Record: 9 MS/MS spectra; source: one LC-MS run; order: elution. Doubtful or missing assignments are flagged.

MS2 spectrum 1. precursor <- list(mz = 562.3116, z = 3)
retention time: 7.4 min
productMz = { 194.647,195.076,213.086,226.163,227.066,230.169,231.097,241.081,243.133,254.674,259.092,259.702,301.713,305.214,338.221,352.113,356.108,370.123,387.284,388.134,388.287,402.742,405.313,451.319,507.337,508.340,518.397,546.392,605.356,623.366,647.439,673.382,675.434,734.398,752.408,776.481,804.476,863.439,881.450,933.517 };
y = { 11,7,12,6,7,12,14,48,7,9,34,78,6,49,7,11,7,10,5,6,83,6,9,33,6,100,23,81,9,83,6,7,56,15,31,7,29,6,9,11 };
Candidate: K(+304.21)LEEEEDGK(+304.21)
Posterior probability: 95%
Also possible: none
Modified residues: a TMTpro tag on K1 and a TMTpro tag on K9; Theoretical neutral mass: 1683.9176 Da; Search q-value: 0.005; Protein: DNA topoisomerase 1 (TOP1, P11387); Location: 164-172; Taxon: Homo sapiens
Peak assignments: {"y2": 508.34, "y3": 623.37, "b2": 546.39, "b3": 675.43, "intact tag": 305.21, "int(EE-18)": 241.08, "int(EE)": 259.09, "y1": 451.32, "y4": 752.41, "b4": 804.48, "a2": 518.40, "y4-18": 734.40, "int(EE-28)": 231.10, "b5": 933.52, "int(EEE-18)": 370.12, "a1": 405.31, "y5": 881.45, "y2^2": 254.67, "y3-18": 605.36, "b3^2": 338.22, "a4": 776.48, "int(LE)": 243.13, "b4^2": 402.74, "int(EEE)": 388.13, "a3": 647.44, "y5-18": 863.44, "y1^2": 226.16}

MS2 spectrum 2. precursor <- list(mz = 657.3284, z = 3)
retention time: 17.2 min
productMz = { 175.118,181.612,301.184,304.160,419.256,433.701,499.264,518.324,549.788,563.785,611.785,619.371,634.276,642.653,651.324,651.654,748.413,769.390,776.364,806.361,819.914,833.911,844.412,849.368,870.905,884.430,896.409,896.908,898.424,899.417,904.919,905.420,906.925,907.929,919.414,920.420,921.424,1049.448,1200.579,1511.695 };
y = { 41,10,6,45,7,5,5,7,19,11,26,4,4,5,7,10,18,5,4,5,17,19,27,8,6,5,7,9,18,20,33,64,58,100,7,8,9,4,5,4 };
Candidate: (+304.21)-NVTELNEPLSNEER plus a sodium ion in place of a proton (+21.982 Da), site not determined
Posterior probability: 90%
Also possible: none
Protein: 14-3-3 protein gamma (YWHAG, P61981); Location: 29-42; Taxon: Homo sapiens
Peak assignments: {"y2": 304.16, "y1": 175.12, "y7": 844.41, "precursor-17^3": 651.65, "b1": 419.26, "precursor-18^3": 651.32, "b2": 518.32, "y10": 1200.58, "y13^2": 776.36, "b3": 619.37, "y5": 634.28}

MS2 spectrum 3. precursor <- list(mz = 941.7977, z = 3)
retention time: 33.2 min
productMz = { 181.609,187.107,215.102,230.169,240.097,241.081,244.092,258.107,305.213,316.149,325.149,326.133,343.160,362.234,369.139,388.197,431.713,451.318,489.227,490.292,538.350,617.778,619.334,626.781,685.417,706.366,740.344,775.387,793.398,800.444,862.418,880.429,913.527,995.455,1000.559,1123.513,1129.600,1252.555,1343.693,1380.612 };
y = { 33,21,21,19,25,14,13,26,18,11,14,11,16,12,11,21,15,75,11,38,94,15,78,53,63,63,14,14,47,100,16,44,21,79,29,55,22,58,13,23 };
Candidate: (+304.21)-GQESSSDQEQVDVESIDFSK(+304.21) with an M+1 precursor
Posterior probability: 99%
Also possible: none
Modified residues: a TMTpro tag on the N-terminus and a TMTpro tag on K20; Theoretical neutral mass: 2821.3751 Da; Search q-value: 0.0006; Protein: Chromosome alignment-maintaining phosphoprotein 1 (CHAMP1, Q96JM3); Location: 648-667; Taxon: Homo sapiens
Peak assignments: {"y4": 800.44, "y2": 538.35, "b7": 995.46, "b3": 619.33, "y1": 451.32, "y3": 685.42, "b4": 706.37, "b9": 1252.56, "b8": 1123.51, "b5": 793.40, "b6": 880.43, "b2": 490.29, "y6": 1000.56, "int(QE)": 258.11, "int(QE-18)": 240.10, "b10": 1380.61, "y7": 1129.60, "y5": 913.53, "int(VD-28)": 187.11, "int(VD)": 215.10, "intact tag": 305.21, "int(QVD)": 343.16, "b6-18": 862.42, "b5-18": 775.39, "int(DQ)": 244.09, "y9": 1343.69, "b1": 362.23, "int(VES)": 316.15}

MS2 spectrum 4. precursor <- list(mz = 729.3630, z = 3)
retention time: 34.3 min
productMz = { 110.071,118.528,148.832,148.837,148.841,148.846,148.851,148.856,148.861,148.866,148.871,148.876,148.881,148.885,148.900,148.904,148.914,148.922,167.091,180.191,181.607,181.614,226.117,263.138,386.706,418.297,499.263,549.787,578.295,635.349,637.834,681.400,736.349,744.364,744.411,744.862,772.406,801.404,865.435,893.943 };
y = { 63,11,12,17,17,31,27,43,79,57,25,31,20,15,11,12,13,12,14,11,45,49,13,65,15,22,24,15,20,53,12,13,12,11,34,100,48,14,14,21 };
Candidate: (+304.21)-LGC(+57.02)HPQTGFADIQGHPF
Posterior probability: 99%
Also possible: none
Modified residues: a TMTpro tag on the N-terminus and carbamidomethylation on C3; Theoretical neutral mass: 2185.0699 Da; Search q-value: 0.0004; Protein: Protein kinase C iota type (PRKCI, P41743); Location: 505-521; Taxon: Homo sapiens
Peak assignments: {"b11^2": 744.86, "y2": 263.14, "imm(H)": 110.07, "b3": 635.35, "b4": 772.41, "a4": 744.41, "b6^2": 499.26, "b1": 418.30, "b14^2": 893.94, "b8^2": 578.30, "b4^2": 386.71, "b7^2": 549.79, "b13^2": 865.44, "b12^2": 801.40, "int(PQ)": 226.12, "b11-17^2": 736.35}

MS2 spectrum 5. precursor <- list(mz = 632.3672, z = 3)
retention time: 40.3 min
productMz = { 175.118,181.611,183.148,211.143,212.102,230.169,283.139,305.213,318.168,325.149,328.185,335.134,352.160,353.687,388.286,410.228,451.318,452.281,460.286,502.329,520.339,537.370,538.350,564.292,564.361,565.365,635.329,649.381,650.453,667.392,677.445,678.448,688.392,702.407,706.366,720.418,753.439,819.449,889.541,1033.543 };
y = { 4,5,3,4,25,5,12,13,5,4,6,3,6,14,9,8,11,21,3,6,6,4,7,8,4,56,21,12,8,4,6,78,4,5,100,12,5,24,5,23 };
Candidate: unassigned

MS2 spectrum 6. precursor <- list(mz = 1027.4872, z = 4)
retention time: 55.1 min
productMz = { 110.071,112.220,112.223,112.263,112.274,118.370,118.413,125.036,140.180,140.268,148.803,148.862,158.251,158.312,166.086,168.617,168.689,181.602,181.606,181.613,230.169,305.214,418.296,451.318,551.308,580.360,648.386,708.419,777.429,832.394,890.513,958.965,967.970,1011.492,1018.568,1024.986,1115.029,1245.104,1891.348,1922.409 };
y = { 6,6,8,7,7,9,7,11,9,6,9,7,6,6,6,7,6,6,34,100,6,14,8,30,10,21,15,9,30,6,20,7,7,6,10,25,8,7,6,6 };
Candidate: (+304.21)-LTEELQTVEN(+0.98)GYHDNPTLEVM(+15.99)ETSSEMQEK(+304.21)
Posterior probability: 45%
Also possible: (+304.21)-LTEELQTVEN(+0.98)GYHDNPTLEVMETSSEM(+15.99)QEK(+304.21) - 40%; something unlisted - 15%
Positional isomers that this scan does not fully resolve.
Peak assignments (first sequence): {"b4": 777.43, "y1": 451.32, "b15^2": 1024.99, "y2": 580.36, "b5": 890.51, "b3": 648.39, "intact tag": 305.21, "b6": 1018.57, "y3": 708.42, "b1": 418.30, "b17-18^2": 1115.03, "b19^2": 1245.10, "b14^2": 967.97, "b14-18^2": 958.97, "imm(H)": 110.07, "precursor-64^4": 1011.49}

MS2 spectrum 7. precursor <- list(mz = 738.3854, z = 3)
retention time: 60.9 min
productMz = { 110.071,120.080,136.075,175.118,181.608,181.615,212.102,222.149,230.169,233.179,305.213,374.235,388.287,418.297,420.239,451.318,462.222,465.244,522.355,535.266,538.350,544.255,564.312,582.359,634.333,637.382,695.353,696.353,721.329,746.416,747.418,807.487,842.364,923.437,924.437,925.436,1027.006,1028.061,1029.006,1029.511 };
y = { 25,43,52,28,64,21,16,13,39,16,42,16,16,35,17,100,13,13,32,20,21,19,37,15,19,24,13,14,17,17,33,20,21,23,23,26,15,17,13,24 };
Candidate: (+304.21)-C(+57.02)VMNN(+0.98)YFGIGLDAK(+304.21) with an M+2 precursor
Posterior probability: 45%
Also possible: (+304.21)-C(+57.02)VMN(+0.98)NYFGIGLDAK(+304.21) with an M+2 precursor - 30%; (+304.21)-C(+57.02)VMNNYFGIGLDAK(+304.21) with an M+3 precursor - 10%
Either deamidation, or the instrument picked a heavier isotope.
Peak assignments (first sequence): {"y1": 451.32, "imm(Y)": 136.08, "imm(F)": 120.08, "intact tag": 305.21, "b2": 564.31, "y2": 522.36, "y3": 637.38, "y5": 807.49, "b3 iso1": 696.35, "b1": 465.24, "b3": 695.35}

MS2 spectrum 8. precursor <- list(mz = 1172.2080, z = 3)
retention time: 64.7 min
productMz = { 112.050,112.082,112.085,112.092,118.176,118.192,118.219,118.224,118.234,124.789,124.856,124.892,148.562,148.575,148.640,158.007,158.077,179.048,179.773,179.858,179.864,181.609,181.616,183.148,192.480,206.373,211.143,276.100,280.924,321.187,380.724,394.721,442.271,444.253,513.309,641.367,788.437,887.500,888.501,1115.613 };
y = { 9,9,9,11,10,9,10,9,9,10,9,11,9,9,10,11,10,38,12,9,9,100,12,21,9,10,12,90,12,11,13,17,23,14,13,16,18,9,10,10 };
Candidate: (+304.21)-HAQFVVEQVESYDEAGDSDEQPIFLTPC(+57.02)
Posterior probability: 90%
Also possible: none
Modified residues: a TMTpro tag on the N-terminus and carbamidomethylation on C28; Theoretical neutral mass: 3513.6207 Da; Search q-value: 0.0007; Protein: DNA (cytosine-5)-methyltransferase 1 (DNMT1, P26358); Location: 553-580; Taxon: Homo sapiens
Peak assignments: {"y2": 276.10, "y1": 179.05, "b1": 442.27, "b4": 788.44, "b4^2": 394.72, "b3": 641.37, "b5^2": 444.25, "b2": 513.31, "b3^2": 321.19, "b7": 1115.61, "b5 iso1": 888.50, "b5": 887.50}

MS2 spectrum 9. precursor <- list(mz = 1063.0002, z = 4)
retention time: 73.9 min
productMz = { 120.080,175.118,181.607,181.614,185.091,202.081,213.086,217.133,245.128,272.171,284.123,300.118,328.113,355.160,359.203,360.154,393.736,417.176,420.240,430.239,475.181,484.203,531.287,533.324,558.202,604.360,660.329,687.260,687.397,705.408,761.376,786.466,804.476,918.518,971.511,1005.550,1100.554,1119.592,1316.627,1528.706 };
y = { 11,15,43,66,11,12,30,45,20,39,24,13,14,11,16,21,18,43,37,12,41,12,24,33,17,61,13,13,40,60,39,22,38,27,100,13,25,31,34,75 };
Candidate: (+304.21)-DLATVNSNPFDDPDAAELNPFGDPDSEEPITETASPR with an M+1 precursor
Posterior probability: 95%
Also possible: none
Modified residues: a TMTpro tag on the N-terminus; Theoretical neutral mass: 4246.9627 Da; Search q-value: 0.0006; Protein: EH domain-binding protein 1 (EHBP1, Q8NDI1); Location: 261-297; Taxon: Homo sapiens
Peak assignments: {"y9": 971.51, "y14": 1528.71, "b3": 604.36, "b4": 705.41, "int(PF-28)": 217.13, "int(PFGD)": 417.18, "int(PFDD)": 475.18, "b4-18": 687.40, "y2": 272.17, "y7": 761.38, "b5": 804.48, "b1": 420.24, "y12": 1316.63, "b2": 533.32, "b8": 1119.59, "int(DP)": 213.09, "b6": 918.52, "y10": 1100.55, "int(PDA)": 284.12, "y5": 531.29, "b5-18": 786.47, "int(PFD)": 360.15, "int(PF)": 245.13, "int(PDSEE)": 558.20, "y3": 359.20, "y1": 175.12, "int(DDP)": 328.11, "y6": 660.33, "b7": 1005.55, "int(PFDDPD)": 687.26, "int(PDS)": 300.12, "y4": 430.24, "int(PDAAE)": 484.20, "int(NS)": 202.08, "int(PDAA)": 355.16, "int(SP)": 185.09, "imm(F)": 120.08}

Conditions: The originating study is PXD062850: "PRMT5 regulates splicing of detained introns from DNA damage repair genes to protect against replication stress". The sample originates from Homo sapiens. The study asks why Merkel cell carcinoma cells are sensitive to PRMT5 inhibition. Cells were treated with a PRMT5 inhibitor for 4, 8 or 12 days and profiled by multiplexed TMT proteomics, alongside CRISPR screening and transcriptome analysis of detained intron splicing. Experimental condition: material: Merkel cell carcinoma cells. The protease here was trypsin. Instrument: Orbitrap Eclipse, HCD.